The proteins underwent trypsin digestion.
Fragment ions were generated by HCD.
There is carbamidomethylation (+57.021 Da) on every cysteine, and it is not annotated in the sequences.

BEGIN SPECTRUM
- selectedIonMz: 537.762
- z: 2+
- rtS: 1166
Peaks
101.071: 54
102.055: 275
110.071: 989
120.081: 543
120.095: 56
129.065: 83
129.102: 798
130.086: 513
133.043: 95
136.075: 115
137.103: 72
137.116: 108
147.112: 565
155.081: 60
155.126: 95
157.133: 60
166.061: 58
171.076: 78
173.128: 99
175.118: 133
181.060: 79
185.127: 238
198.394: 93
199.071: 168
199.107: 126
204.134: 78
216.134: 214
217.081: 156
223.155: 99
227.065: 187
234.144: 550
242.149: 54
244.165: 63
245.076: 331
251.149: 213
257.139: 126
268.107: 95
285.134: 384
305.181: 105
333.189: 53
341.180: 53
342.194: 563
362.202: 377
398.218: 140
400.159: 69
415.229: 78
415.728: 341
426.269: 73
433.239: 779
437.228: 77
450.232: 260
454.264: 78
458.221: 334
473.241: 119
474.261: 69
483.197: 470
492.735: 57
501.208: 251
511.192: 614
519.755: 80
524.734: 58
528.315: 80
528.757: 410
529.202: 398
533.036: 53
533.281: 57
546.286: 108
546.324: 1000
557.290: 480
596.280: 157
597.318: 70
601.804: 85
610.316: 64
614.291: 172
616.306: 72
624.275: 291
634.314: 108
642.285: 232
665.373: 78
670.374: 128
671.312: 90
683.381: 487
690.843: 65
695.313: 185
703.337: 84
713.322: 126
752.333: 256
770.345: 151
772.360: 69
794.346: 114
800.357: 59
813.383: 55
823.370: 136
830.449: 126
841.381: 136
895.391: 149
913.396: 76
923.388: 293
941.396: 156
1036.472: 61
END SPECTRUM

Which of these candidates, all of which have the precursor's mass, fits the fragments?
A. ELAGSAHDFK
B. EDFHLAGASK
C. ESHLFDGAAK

B, i.e. EDFHLAGASK.

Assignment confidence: secure
What each peak is: y6+ at 546.324; imm. H at 110.071; y1-H2O+ at 129.102; y5+ at 433.239; b4-H2O+ at 511.192; y1+ at 147.112; y7++ at 342.194; y2+ at 234.144; imm. F at 120.081; y1-NH3+ at 130.086; y7+ at 683.381; precursor-H2O++ at 528.757; b4+ at 529.202; FH internal at 285.134; y4+ at 362.202; y8++ at 415.728; b2+ at 245.076; b5-H2O+ at 624.275; a1+ at 102.055; b7-H2O+ at 752.333; a4+ at 501.208; LA internal at 185.127; b5+ at 642.285; y2-H2O+ at 216.134; HL internal at 251.149; b2-H2O+ at 227.065; b6-H2O+ at 695.313; a5+ at 614.291; a2+ at 217.081; b7+ at 770.345; FHL internal at 398.218; b8+ at 841.381; b8-H2O+ at 823.370; FH-CO internal at 257.139; y8+ at 830.449; b6+ at 713.322; y9++ at 473.241; y3+ at 305.181; HL-CO internal at 223.155; AG internal at 129.065; y6-H2O+ at 528.315; y5-H2O+ at 415.229; y7-H2O+ at 665.373; DFH internal at 400.159; LA-CO internal at 157.133; a8+ at 813.383; AG-CO internal at 101.071; LAG internal at 242.149; y7-H2O++ at 333.189